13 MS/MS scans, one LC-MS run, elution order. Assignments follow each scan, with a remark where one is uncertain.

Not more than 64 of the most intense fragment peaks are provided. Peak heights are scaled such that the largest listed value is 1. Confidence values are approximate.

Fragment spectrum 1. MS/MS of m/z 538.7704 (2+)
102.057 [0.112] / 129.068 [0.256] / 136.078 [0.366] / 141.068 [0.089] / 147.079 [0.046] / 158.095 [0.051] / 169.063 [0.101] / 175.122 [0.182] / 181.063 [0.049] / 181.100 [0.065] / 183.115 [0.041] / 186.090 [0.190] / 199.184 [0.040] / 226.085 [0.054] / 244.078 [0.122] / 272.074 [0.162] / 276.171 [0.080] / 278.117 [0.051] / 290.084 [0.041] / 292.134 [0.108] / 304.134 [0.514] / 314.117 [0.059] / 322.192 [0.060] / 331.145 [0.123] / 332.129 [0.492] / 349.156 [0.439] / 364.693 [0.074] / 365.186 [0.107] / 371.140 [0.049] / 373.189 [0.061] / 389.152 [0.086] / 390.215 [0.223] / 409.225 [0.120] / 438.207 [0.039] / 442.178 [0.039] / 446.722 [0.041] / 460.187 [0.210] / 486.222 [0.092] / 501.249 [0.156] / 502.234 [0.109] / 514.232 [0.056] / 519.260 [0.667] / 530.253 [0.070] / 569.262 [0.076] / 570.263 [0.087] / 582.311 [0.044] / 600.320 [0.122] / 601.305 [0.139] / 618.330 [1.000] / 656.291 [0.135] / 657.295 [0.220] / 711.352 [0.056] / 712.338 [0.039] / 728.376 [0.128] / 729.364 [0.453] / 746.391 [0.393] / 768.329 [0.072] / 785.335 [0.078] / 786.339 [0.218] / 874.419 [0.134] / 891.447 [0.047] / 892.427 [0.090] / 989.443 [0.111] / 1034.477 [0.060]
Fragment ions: -
Best hit: no reliable match

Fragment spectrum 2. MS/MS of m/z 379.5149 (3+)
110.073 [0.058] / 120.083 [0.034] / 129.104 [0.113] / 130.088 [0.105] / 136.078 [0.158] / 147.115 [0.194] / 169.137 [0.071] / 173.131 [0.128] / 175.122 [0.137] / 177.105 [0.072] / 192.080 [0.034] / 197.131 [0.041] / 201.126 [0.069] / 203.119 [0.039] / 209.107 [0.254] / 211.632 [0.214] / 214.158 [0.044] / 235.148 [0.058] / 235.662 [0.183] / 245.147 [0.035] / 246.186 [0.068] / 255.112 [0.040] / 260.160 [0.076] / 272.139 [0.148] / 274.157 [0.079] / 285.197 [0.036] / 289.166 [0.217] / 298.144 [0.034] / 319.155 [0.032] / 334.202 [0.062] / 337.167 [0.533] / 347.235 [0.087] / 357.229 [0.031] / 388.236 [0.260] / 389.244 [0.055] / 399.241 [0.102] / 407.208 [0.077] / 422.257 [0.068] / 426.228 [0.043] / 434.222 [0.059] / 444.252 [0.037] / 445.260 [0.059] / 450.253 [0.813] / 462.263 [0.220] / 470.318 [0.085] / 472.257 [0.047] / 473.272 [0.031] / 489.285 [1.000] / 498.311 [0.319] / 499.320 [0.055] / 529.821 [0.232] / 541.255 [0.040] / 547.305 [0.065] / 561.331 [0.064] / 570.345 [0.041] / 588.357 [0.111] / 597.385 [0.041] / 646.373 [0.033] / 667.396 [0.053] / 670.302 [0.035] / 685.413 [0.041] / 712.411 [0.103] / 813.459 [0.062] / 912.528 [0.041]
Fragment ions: y1 = 175.122, y3 = 289.166, y4 = 426.228, y5 = 541.255, y6 = 670.302, y3-NH3 = 272.139, a2 = 235.148, immonium H = 110.073, immonium F = 120.083, immonium Y = 136.078
Best hit: YVGFEN[Deamidated]HGGR (favoured, 80%)

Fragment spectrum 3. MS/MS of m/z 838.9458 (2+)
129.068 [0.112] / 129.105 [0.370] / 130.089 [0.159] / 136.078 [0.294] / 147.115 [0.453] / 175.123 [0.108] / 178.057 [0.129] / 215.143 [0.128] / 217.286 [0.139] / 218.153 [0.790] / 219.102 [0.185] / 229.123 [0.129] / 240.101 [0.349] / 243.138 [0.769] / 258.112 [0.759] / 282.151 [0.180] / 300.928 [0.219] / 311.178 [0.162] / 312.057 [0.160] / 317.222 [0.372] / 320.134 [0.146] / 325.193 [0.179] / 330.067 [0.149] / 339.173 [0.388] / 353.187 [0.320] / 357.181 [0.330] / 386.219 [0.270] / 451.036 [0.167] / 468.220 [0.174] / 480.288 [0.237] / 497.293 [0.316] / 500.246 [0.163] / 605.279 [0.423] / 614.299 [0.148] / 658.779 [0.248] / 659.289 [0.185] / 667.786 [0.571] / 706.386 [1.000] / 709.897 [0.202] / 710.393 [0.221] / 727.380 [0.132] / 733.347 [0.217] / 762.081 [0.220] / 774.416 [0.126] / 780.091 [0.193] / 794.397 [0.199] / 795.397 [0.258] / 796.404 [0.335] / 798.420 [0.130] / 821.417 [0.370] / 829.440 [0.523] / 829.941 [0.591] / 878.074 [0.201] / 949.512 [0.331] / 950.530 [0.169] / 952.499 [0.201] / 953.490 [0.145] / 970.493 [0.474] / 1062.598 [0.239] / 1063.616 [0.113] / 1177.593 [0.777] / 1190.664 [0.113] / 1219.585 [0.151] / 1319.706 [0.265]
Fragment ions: y1 = 147.115, y2 = 218.153, y3 = 317.222, y4 = 480.288, y6 = 706.386, y7 = 821.417, y8 = 949.512, y9 = 1062.598, y10 = 1190.664, y11 = 1319.706, y12 2+ = 709.897, b2 = 258.112, b3 = 357.181, b8 = 970.493, y1-H2O = 129.105, y1-NH3 = 130.089, b2-H2O = 240.101, b3-H2O = 339.173, b4-H2O = 468.220, parent-H2O 2+ = 829.440, immonium Y = 136.078, y12 2+ isotope = 710.393, parent-H2O 2+ isotope = 829.941
Best hit: EQVEQLKDPEYVAK picked at isotope +1 (secure, 99%)

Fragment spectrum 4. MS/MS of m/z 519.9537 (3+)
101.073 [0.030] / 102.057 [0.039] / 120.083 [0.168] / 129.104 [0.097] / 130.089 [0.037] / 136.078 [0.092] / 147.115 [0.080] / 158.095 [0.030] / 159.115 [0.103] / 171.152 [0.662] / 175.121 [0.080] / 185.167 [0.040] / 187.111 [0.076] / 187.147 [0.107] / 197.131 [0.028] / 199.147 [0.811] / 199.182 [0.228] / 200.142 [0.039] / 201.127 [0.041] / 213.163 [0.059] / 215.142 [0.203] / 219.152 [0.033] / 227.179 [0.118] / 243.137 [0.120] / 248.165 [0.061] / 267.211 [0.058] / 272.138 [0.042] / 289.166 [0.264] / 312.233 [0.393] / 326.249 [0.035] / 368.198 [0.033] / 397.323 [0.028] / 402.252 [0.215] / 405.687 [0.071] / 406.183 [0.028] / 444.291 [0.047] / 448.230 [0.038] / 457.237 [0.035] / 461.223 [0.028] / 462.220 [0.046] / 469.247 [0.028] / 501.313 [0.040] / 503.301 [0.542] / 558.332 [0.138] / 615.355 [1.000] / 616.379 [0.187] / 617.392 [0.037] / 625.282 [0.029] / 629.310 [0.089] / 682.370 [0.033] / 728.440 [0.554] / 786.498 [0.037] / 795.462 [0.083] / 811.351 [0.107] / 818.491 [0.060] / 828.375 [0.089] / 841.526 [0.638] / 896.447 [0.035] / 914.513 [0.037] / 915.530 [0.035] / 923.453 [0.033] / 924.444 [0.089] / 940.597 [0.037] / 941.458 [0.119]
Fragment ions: y1 = 175.121, y3 = 289.166, y4 = 402.252, y5 = 503.301, y8 = 786.498, b7 = 828.375, b8 = 941.458, y1-NH3 = 158.095, y3-NH3 = 272.138, b4-NH3 = 462.220, b5-NH3 = 625.282, b7-NH3 = 811.351, b7-H2O 2+ = 405.687, b8-H2O = 923.453, a1 = 101.073, a2 = 200.142, immonium E = 102.057, immonium Y = 136.078
Best hit: QVNHYEGLITIGGR picked at isotope +1 (secure, 99%)

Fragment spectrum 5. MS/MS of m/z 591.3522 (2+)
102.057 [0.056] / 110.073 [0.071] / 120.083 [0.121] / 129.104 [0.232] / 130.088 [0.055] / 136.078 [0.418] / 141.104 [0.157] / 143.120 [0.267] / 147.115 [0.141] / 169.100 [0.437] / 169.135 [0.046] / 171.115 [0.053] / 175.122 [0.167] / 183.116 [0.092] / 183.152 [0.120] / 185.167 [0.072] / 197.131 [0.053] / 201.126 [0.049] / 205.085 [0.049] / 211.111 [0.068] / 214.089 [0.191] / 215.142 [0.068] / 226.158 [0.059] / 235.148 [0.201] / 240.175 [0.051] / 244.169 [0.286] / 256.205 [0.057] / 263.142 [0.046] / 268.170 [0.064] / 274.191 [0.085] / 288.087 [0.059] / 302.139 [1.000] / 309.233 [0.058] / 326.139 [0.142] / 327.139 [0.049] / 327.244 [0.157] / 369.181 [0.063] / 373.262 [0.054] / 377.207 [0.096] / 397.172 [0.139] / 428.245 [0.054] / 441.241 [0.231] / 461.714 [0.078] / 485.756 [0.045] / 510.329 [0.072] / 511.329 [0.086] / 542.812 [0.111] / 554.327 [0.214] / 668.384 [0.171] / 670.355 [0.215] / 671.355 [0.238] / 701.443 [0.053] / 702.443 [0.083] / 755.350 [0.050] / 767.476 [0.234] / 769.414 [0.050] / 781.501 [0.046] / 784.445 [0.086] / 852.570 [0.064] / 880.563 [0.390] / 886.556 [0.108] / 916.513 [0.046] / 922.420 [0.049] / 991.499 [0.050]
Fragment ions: y2 = 205.085, y3 = 302.139, b3 = 327.244, b7 = 767.476, b8 = 880.563, b3-H2O = 309.233, a8 = 852.570, PITE internal = 441.241, PITEI internal = 554.327, immonium E = 102.057
Best hit: KVVPITEIPAD (favoured, 70%)

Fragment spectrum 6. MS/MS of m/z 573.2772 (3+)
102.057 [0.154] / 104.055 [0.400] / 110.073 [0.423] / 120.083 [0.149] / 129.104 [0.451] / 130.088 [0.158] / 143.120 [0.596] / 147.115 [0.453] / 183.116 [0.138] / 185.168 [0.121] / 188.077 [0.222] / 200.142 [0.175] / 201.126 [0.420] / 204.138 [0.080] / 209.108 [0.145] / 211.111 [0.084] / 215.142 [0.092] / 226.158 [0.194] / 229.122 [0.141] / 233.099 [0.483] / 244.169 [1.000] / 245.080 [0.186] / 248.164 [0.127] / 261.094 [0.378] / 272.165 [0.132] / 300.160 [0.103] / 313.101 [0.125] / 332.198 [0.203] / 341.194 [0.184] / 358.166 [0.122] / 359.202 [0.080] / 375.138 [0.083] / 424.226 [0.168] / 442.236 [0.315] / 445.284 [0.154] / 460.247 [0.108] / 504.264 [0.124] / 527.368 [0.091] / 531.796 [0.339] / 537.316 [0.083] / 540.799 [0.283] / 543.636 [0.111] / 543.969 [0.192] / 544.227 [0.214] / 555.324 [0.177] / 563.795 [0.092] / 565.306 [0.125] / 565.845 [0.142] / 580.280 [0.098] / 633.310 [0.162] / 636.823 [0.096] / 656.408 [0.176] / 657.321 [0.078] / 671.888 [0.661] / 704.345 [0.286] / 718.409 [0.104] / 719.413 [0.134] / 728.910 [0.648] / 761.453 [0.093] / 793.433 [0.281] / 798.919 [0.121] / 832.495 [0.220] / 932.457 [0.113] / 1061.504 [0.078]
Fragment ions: y1 = 147.115, y2 = 204.138, y3 = 341.194, y4 = 504.264, y5 = 633.310, y6 = 704.345, y8 = 932.457, y9 = 1061.504, b2 = 300.160, b4 = 544.227, b5 = 657.321, y1-H2O = 129.104, y1-NH3 = 130.088, a1 = 143.120, a2 = 272.165, DEL internal = 358.166, immonium E = 102.057, immonium H = 110.073
Best hit: [Carbamidomethyl]-IEDELEDLAEYHGK (favoured, 75%)

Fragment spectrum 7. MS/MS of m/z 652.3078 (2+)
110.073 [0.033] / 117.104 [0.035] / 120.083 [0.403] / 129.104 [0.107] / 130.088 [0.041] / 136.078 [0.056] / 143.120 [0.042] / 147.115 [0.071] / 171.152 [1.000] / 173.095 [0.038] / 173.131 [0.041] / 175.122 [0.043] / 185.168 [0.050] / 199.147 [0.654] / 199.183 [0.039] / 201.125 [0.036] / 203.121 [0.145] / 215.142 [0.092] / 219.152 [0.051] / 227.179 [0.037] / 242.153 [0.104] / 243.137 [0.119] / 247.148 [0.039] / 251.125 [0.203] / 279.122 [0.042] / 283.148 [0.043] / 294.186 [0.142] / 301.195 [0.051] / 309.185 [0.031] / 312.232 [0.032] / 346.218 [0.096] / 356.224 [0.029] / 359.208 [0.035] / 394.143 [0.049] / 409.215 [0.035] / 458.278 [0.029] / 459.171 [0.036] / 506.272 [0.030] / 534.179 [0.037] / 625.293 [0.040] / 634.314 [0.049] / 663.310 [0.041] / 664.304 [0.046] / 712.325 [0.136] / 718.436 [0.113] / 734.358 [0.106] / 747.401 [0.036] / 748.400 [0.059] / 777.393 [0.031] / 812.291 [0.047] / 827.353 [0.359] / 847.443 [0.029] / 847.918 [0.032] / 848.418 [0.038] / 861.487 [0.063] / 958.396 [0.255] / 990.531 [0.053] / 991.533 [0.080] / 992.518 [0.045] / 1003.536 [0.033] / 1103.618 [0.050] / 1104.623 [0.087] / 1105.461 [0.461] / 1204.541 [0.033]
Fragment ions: y1 = 147.115, y2 = 294.186, y3 = 409.215, y5 = 625.293, y6 = 712.325, y7 = 827.353, y8 = 958.396, y9 = 1105.461, y10 = 1204.541, b2 = 199.147, b3 = 346.218, y1-H2O = 129.104, y1-NH3 = 130.088, a2 = 171.152, VF-CO internal = 219.152, VF internal = 247.148, FM-CO internal = 251.125, FM internal = 279.122, immonium F = 120.083
Best hit: VVFMDSS[Formyl]TDFK (uncertain, 60%); VVFMDSST[Formyl]DFK (outside chance, 25%)

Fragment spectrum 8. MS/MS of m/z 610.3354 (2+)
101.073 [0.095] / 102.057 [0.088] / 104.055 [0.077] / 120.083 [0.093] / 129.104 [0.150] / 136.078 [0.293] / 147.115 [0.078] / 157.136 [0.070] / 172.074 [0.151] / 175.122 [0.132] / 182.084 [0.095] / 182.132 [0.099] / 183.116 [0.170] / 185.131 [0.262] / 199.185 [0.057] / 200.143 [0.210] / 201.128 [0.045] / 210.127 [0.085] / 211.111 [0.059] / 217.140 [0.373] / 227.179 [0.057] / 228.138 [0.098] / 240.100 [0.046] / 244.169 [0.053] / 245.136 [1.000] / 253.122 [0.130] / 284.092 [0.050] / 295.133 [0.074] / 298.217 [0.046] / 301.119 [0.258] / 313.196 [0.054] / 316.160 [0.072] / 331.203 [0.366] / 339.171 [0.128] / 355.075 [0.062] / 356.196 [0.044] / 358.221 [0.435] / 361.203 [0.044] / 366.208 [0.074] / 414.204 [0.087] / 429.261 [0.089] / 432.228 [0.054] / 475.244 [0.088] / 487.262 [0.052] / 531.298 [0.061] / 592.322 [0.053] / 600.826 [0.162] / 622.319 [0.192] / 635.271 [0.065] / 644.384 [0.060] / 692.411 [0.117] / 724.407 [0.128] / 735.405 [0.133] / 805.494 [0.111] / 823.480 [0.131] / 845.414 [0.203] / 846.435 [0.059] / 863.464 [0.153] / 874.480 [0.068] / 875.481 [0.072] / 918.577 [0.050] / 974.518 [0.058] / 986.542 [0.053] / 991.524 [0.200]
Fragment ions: y1 = 175.122, y2 = 361.203, y3 = 475.244, y4 = 622.319, y5 = 735.405, y6 = 863.464, y7 = 991.524, b2 = 228.138, b3 = 356.196, y6-NH3 = 846.435, b2-H2O = 210.127, b2-NH3 = 211.111, b3-NH3 = 339.171, a1 = 101.073, a2 = 200.143, parent-H2O 2+ = 600.826, immonium F = 120.083
Best hit: QVQQLFNWR picked at isotope +1 (secure, 99%)

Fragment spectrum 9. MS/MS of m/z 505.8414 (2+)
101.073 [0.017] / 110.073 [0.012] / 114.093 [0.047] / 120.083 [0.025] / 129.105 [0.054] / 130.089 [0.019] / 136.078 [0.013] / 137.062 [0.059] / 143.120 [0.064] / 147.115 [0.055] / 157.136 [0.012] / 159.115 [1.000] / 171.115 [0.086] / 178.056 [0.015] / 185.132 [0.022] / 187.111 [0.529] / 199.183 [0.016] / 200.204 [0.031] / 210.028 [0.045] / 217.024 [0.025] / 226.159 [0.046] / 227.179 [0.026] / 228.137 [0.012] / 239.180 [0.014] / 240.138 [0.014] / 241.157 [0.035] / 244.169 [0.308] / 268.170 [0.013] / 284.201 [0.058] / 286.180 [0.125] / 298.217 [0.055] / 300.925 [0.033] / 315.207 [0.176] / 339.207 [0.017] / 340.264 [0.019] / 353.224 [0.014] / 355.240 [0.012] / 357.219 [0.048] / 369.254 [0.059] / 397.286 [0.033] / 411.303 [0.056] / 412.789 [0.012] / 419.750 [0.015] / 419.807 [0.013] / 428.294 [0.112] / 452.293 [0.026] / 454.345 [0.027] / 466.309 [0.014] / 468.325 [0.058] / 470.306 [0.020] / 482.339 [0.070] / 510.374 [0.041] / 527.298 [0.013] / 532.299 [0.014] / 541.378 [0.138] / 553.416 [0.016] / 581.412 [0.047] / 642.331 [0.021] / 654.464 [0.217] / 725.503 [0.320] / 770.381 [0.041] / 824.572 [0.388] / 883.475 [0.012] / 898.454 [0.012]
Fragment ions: y1 = 147.115, y2 = 244.169, y3 = 315.207, y4 = 428.294, y5 = 541.378, y6 = 654.464, y7 = 725.503, y8 = 824.572, y8 2+ = 412.789, b2 = 187.111, b3 = 286.180, b4 = 357.219, b5 = 470.306, y1-H2O = 129.105, y1-NH3 = 130.089, y2-H2O = 226.159, b3-H2O = 268.170, b4-H2O = 339.207, b5-H2O = 452.293, a2 = 159.115, VA-CO internal = 143.120, AL-CO internal = 157.136, VA internal = 171.115, AL internal = 185.132, LL-CO internal = 199.183, LL internal = 227.179, VAL internal = 284.201, ALL internal = 298.217, LLL internal = 340.264, VALL internal = 397.286, ALLL internal = 411.303
Best hit: SVVALLLAPK (secure, 99%)

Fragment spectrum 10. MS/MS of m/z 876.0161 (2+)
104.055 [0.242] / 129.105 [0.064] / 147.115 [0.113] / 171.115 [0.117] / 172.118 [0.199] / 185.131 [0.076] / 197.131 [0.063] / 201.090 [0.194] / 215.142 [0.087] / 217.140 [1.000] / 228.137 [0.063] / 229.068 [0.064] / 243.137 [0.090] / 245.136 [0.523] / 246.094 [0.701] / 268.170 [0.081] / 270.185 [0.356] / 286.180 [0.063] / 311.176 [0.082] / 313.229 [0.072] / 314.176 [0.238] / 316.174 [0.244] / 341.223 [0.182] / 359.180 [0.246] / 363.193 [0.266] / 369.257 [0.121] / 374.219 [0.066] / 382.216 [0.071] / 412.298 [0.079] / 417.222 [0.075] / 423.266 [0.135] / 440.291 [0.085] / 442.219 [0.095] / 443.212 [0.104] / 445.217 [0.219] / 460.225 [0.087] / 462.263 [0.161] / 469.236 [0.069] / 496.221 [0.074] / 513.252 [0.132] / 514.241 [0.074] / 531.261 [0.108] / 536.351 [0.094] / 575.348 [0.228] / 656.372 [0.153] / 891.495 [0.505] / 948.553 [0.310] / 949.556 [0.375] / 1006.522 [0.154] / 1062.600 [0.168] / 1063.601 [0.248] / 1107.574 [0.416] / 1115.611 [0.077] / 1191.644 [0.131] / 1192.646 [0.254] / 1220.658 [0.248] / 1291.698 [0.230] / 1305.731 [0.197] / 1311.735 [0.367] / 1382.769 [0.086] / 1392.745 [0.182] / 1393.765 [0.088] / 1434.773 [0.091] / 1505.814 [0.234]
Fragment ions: y1 = 147.115, y10 = 1115.611, y12 = 1311.735, y12 2+ = 656.372, y13 = 1382.769, b2 = 171.115, b3 = 270.185, b4 = 369.257, b5 = 440.291, y1-H2O = 129.105, a5 = 412.298
Best hit: GIVVAPVDGEIIQIAEK (probable, 85%)

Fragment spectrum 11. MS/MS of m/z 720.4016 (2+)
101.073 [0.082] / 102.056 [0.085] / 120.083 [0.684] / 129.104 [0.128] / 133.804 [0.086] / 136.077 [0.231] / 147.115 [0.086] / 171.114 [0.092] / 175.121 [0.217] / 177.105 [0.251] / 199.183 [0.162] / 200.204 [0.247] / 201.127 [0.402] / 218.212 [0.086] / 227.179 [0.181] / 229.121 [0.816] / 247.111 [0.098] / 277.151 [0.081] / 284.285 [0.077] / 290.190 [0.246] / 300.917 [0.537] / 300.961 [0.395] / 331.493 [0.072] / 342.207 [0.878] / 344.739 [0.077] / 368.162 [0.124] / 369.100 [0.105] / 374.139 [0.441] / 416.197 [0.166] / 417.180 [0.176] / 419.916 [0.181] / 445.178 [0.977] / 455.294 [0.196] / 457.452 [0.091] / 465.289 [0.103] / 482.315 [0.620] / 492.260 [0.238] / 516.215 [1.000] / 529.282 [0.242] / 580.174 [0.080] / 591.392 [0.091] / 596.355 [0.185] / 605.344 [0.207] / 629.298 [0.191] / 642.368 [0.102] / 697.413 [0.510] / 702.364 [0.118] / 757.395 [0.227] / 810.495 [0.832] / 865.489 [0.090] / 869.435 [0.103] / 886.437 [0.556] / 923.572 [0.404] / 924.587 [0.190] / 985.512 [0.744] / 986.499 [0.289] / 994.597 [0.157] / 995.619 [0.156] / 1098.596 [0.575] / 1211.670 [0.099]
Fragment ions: y1 = 175.121, y4 = 416.197, y5 = 529.282, y6 = 642.368, y7 = 757.395, y8 = 886.437, y9 = 985.512, y10 = 1098.596, y11 = 1211.670, b2 = 229.121, b3 = 342.207, b4 = 455.294, a2 = 201.127, immonium E = 102.056
Best hit: DLIIVEDIID[Dehydrated]SGR (probable, 85%)

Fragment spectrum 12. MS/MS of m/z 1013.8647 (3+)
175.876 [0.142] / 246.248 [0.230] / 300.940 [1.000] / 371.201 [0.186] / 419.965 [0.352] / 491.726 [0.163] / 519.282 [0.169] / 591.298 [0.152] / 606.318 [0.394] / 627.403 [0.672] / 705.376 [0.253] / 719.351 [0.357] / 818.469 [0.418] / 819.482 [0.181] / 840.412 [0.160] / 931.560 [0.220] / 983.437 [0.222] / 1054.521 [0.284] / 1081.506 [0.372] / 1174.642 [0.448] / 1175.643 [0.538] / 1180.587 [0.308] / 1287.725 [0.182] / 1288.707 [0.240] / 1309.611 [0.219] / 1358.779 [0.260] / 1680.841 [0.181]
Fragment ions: y5 = 519.282, y6 = 606.318, y7 = 705.376, y8 = 818.469, y9 = 931.560, y11 = 1174.642, y12 = 1287.725, y13 = 1358.779, b10 2+ = 491.726, b11 = 1081.506, b12 = 1180.587, b13 = 1309.611, b14 2+ = 719.351, b16 2+ = 840.412, y11 isotope = 1175.643
Best hit: ALHGQASDSDVVEQLEAINEIIVSATAEK picked at isotope +2 (probable, 90%)

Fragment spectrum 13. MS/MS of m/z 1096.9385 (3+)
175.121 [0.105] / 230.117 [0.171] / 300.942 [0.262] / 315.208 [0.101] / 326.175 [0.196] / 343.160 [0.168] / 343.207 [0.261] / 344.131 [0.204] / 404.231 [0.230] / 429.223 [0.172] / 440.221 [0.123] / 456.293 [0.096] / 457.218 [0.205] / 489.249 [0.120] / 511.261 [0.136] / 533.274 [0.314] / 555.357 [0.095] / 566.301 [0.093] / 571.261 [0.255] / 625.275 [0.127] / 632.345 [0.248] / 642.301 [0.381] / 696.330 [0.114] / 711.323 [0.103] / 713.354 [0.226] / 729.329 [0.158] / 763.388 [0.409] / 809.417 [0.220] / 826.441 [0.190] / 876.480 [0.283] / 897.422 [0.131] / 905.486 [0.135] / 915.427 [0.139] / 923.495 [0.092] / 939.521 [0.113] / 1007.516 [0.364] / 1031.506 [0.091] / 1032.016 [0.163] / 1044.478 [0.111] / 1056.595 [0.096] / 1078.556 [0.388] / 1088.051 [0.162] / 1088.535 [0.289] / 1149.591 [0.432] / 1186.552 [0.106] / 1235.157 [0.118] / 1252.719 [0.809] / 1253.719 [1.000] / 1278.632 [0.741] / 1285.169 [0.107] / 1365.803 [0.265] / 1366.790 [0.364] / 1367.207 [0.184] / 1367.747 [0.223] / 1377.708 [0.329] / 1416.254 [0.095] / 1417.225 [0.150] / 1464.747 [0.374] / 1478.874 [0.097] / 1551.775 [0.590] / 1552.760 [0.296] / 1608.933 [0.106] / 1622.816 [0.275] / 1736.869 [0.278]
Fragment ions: y1 = 175.121, y7 = 905.486, y23 2+ = 1285.169, y25 2+ = 1416.254, b3 = 230.117, b4 = 343.207, b5 = 456.293, b6 = 555.357, a4 = 315.208
Best hit: TGALIVYTSADSVLQIAAHEEVIPLDELYR picked at isotope +2 (uncertain, 55%)

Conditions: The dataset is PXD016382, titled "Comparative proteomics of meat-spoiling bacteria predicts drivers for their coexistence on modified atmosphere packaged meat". The enzyme used for digestion was trypsin. Fragmentation by HCD; spectra measured on Q Exactive HF-X.